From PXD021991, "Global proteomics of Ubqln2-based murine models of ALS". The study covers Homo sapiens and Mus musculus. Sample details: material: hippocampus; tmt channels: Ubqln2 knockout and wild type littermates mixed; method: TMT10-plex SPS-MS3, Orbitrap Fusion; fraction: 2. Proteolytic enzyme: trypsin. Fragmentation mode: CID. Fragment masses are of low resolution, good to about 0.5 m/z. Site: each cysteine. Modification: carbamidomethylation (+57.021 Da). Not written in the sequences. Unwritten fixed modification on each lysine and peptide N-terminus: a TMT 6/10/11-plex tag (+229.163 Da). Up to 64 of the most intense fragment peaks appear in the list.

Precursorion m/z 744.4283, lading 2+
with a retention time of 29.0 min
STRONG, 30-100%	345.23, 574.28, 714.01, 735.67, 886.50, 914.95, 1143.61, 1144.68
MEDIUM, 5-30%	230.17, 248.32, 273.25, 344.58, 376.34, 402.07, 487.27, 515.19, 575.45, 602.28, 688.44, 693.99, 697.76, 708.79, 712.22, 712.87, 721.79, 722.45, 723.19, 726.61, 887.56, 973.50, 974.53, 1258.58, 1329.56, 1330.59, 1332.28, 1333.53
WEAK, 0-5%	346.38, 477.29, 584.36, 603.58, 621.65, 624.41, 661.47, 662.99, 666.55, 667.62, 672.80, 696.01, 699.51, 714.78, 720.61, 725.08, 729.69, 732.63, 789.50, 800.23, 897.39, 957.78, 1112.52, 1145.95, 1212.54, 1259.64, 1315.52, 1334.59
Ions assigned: 376.34 -> y1 +K, 477.29 -> y2 +T, 574.28 -> y3 +P, 688.44 -> y4 +N, 789.50 -> y5 +T, 886.50 -> y6 +P, 973.50 -> y7 +S, 1143.61 -> y9 +GI, 345.23 -> b1 +N[+0.9840], 402.07 -> b2 +G, 515.19 -> b3 +I, 602.28 -> b4 +S, 699.51 -> b5 +P, 800.23 -> b6 +T, 1112.52 -> b9 +NPT, 584.36 -> b4-18, 897.39 -> b7-17, 487.27 -> a3 or y7^2+, 735.67 -> prec-18^2+, 575.45 -> y3 isotope, 887.56 -> y6 isotope, 974.53 -> y7 isotope, 1144.68 -> y9 isotope
Interpretation: N[+0.9840]GISPTNPTK (very strong)
Modified residues: deamidation on N1
Calculated mass: 1486.8397 Da
Precursor mass error: +1.6 ppm
Neutral mass: 1486.842 Da
Order taken from the database: none